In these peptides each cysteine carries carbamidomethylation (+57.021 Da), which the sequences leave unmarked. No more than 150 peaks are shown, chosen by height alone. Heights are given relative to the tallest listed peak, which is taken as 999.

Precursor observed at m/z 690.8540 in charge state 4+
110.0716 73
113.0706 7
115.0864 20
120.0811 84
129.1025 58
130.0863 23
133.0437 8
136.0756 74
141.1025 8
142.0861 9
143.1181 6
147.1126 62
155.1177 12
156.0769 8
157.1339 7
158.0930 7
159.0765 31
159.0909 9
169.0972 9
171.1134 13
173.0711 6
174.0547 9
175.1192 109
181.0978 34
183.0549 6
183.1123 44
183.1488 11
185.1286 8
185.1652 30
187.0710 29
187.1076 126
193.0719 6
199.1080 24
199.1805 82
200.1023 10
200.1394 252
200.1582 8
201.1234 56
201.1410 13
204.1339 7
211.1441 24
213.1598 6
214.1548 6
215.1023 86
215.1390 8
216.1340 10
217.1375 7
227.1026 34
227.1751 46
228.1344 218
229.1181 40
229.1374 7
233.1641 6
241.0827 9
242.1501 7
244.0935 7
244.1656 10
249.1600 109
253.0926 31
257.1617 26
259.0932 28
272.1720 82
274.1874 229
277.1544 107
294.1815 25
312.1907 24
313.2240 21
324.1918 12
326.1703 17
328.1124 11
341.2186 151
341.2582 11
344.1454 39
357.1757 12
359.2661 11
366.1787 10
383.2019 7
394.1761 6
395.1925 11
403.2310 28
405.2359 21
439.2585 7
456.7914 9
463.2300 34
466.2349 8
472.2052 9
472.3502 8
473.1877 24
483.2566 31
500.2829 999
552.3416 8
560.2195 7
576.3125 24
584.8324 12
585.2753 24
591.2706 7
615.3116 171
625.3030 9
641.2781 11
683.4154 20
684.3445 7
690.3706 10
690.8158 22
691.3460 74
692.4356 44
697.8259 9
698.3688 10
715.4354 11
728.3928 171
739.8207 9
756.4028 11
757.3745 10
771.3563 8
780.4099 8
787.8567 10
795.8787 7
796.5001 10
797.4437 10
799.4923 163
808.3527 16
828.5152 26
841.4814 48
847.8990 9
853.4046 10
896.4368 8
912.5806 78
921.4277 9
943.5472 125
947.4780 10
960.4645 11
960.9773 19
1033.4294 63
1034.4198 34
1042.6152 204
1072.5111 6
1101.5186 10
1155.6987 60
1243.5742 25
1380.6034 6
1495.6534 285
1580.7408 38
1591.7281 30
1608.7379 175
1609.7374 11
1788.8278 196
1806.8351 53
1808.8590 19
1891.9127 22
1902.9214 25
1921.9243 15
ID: DVEESKTEDPLHDLPTLLLDPEVR
Assignment confidence: 99%
Other contenders: n/a
Formula: C120H194N30O44
Mass error: +0.1 ppm
Fragment ions: 110.0716 [H immonium]; 158.0930 [y1-NH3]; 171.1134 [internal PT-CO]; 175.1192 [y1]; 181.0978 [internal PT-H2O]; 183.1488 [internal PL-CO]; 187.1076 [a2]; 199.1080 [internal PT]; 199.1805 [internal LL-CO]; 201.1234 [internal VE-CO]; 211.1441 [internal PL]; 215.1023 [b2]; 215.1390 [internal TL]; 216.1340 [internal SK]; 227.1026 [internal PE]; 227.1751 [internal LL]; 229.1181 [internal VE]; 241.0827 [internal EE-H2O]; 253.0926 [internal HD]; 257.1617 [y2-NH3]; 259.0932 [internal EE]; 274.1874 [y2]; 294.1815 [internal LPT-H2O]; 312.1907 [internal LPT]; 326.1703 [internal DPL]; 344.1454 [b3]; 366.1787 [internal LHD]; 403.2310 [y3]; 439.2585 [internal LLDP]; 463.2300 [internal DPLH]; 473.1877 [b4]; 483.2566 [y4-NH3]; 500.2829 [y4]; 560.2195 [b5]; 576.3125 [internal PLHDL]; 615.3116 [y5]; 728.3928 [y6]; 739.8207 [b13-NH3^2+]; 771.3563 [b7-H2O]; 841.4814 [y7]; 853.4046 [b15^2+]; 960.4645 [b17^2+]; 1033.4294 [b9]; 1243.5742 [b11]; 1495.6534 [b13]; 1580.7408 [a14]; 1608.7379 [b14]; 1609.7374 [b14 iso1]; 1788.8278 [b16-H2O]; 1806.8351 [b16]

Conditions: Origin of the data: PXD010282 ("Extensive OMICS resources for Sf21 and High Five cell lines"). Species listed for the study: Spodoptera frugiperda and Trichoplusia ni. Sample details: strain: Sf21; material: cells; extract: tryptic peptides, high pH reversed-phase prefractionated; method: MaxQuant Andromeda peak list, HCD FTMS. Digestion of the proteins employed trypsin. Where isotope peaks gave a fragment's charge, it was converted to its singly charged m/z.